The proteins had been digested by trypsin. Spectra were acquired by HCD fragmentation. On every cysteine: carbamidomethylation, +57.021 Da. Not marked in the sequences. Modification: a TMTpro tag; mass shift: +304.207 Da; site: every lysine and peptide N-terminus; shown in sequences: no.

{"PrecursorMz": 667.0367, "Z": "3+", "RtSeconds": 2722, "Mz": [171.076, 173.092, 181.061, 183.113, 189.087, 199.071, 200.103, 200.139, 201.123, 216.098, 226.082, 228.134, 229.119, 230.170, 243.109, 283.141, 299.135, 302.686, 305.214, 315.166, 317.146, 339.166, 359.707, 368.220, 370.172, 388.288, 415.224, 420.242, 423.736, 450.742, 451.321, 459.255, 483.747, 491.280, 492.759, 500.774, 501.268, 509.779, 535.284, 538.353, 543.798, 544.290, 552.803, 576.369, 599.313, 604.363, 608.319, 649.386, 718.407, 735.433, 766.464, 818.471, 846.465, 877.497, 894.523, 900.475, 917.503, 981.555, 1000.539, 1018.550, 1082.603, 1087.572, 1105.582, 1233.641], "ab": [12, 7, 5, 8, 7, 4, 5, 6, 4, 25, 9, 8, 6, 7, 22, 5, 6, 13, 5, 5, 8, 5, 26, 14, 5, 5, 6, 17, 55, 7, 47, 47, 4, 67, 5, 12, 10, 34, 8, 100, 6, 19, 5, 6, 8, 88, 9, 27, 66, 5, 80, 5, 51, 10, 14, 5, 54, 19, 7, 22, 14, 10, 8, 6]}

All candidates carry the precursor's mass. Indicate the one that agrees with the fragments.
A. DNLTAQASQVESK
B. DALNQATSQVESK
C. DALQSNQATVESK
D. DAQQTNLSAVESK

B, which is DALNQATSQVESK.

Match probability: 99%
Marked peaks: 538.353 [y2]; 604.363 [b3]; 766.464 [y4]; 491.280 [b2]; 718.407 [b4]; 917.503 [b6]; 846.465 [b5]; 451.321 [y1]; 649.386 [y3-H2O]; 216.098 [int SQ]; 1018.550 [b7]; 243.109 [int NQ]; 981.555 [y6]; 420.242 [b1]; 894.523 [y5]; 1082.603 [y7]; 171.076 [int TS-H2O]; 877.497 [y5-NH3]; 1087.572 [b8-H2O]; 317.146 [int TSQ]; 228.134 [int LN]; 1105.582 [b8]; 189.087 [int TS]; 173.092 [int AT]; 1000.539 [b7-H2O]; 1233.641 [b9]; 229.119 [int VE]; 299.135 [int TSQ-H2O]; 200.139 [int LN-CO]; 576.369 [a3]; 305.214 [whole tag]; 818.471 [a5]; 900.475 [b6-NH3]; 200.103 [int QA]; 315.166 [int SQV]; 201.123 [int VE-CO]